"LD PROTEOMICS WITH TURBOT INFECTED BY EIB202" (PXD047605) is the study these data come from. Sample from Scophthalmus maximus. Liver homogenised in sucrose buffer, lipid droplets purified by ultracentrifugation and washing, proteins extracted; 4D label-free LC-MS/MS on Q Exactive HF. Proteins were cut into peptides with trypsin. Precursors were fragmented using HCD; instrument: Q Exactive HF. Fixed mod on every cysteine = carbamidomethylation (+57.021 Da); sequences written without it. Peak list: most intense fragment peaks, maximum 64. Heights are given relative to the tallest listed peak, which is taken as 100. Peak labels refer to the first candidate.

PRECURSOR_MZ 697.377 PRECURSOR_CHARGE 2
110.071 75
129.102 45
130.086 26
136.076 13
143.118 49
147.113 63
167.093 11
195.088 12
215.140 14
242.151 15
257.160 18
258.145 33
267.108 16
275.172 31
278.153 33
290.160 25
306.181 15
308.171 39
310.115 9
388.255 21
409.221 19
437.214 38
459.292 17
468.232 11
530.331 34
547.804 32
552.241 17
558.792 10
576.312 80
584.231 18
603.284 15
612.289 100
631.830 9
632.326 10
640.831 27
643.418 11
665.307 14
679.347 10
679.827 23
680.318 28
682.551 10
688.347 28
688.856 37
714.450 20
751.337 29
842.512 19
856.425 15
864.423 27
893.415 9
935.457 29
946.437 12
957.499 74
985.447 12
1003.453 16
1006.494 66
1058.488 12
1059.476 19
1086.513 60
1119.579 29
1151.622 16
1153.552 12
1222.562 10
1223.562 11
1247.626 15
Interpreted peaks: 147.113 y1, 275.172 y2, 388.255 y3, 459.292 y4, 530.331 y5, 643.418 y6, 714.450 y7, 842.512 y8, 547.804 y10^2+, 1151.622 y11, 576.312 y11^2+, 640.831 y12^2+, 437.214 b4, 552.241 b5, 751.337 b7, 864.423 b8, 935.457 b9, 468.232 b9^2+, 1006.494 b10, 1119.579 b11, 1247.626 b12, 129.102 y1-H2O, 130.086 y1-NH3, 257.160 y2-H2O, 258.145 y2-NH3, 631.830 y12-H2O^2+, 632.326 y12-NH3^2+, 215.140 a2, 409.221 a4, 688.856 p-NH3^2+, 167.093 int. GH-CO, 195.088 int. GH, 242.151 int. LQ, 310.115 int. GHD, 110.071 imm(H)
Best candidate: LEGHDQAIAALQK
How sure: 99%
Close rivals: -
Modified residues: none; Molecular formula: C60H100N18O20; Theoretical neutral mass: 1392.7361 Da; Backbone bonds with an ion: 12 of 12; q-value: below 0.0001; Precursor neutral mass: 1392.739 Da; Stretches of unproven order: none